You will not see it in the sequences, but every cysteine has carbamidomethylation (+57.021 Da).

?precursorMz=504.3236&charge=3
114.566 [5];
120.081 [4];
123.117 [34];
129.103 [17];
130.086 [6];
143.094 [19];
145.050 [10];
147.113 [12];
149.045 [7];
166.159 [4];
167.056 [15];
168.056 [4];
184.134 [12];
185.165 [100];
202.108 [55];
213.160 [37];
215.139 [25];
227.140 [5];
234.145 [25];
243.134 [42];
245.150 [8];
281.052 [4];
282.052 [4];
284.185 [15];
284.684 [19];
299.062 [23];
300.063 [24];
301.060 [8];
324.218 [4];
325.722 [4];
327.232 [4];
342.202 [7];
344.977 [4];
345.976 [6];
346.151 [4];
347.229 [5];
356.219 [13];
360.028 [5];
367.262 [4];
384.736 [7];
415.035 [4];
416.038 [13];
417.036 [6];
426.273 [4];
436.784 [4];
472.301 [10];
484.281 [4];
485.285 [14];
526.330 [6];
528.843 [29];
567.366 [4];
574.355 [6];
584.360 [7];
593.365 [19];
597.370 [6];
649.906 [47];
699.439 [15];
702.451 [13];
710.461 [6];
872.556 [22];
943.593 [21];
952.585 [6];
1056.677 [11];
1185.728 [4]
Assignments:
m/z 147.113: y1
m/z 234.145: y2
m/z 347.229: y3
m/z 574.355: y5
m/z 702.451: y6
m/z 872.556: y8
m/z 436.784: y8(2+)
m/z 943.593: y9
m/z 472.301: y9(2+)
m/z 1056.677: y10
m/z 528.843: y10(2+)
m/z 1185.728: y11
m/z 593.365: y11(2+)
m/z 649.906: y12(2+)
m/z 699.439: y13(2+)
m/z 213.160: b2
m/z 526.330: b10(2+)
m/z 129.103: y1-H2O
m/z 130.086: y1-NH3
m/z 584.360: y11-H2O(2+)
m/z 185.165: a2
m/z 215.139: internal LE-CO
m/z 243.134: internal LE
m/z 342.202: internal VLE
m/z 356.219: internal LEL
Ranking: {"IVLELAGIKNILSK": 0.99}
Mods: none
Theoretical neutral mass: 1509.9494 Da
Explained intensity: 57%
Bonds covered: 12 of 13
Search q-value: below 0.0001
Neutral mass: 1509.949 Da

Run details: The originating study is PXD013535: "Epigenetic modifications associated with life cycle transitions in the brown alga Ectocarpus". The sample material stems from Ectocarpus siliculosus. Sample details: strain: Ec32; material: histones from isolated nuclei; extract: acid-extracted histones, SDS-PAGE gel band, protease digest. enzyme=trypsin. Instrument and fragmentation method: Q Exactive HF-X, HCD.